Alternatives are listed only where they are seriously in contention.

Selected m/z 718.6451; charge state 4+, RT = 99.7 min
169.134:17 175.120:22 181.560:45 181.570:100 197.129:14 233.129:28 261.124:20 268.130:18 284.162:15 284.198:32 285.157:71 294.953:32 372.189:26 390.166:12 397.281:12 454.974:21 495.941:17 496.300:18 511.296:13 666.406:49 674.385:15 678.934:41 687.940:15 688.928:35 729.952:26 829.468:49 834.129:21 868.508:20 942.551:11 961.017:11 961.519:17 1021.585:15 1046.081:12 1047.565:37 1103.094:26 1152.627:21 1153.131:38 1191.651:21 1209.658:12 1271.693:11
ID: NK[+42.0106]SPVVNK[+42.0106]SIIEHAAEQLYGLIHAR, 40%; alternatively something unlisted, 60%
Neutral mass: 2870.551 Da
Matched peaks: [(175.120, "y1+"), (268.130, "b2-NH3+"), (284.162, "SPV internal"), (284.198, "GLI internal"), (285.157, "b2+"), (372.189, "b3+"), (496.300, "y4+"), (666.406, "y6+"), (829.468, "y7+"), (834.129, "y22+++"), (942.551, "y8+"), (961.017, "y17++"), (961.519, "y17++ M+1"), (1046.081, "y18++"), (1103.094, "y19++"), (1152.627, "y20++"), (1153.131, "y20++ M+1")]

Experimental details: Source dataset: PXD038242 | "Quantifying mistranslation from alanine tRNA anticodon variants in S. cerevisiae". Origin (species): Saccharomyces cerevisiae. The study measures how much alanine is wrongly incorporated into yeast proteins when cells express one of 57 alanine tRNAs with altered anticodons. Each strain carries a single-copy plasmid with one tRNA variant under doxycycline induction, and the proteome is analysed by LC-MS/MS to detect substitutions of the codon-specified amino acid by alanine. Sample details: material: cells; medium: medium lacking leucine and uracil. For digestion, trypsin was used. The instrument was Orbitrap Eclipse, and the fragmentation method was HCD.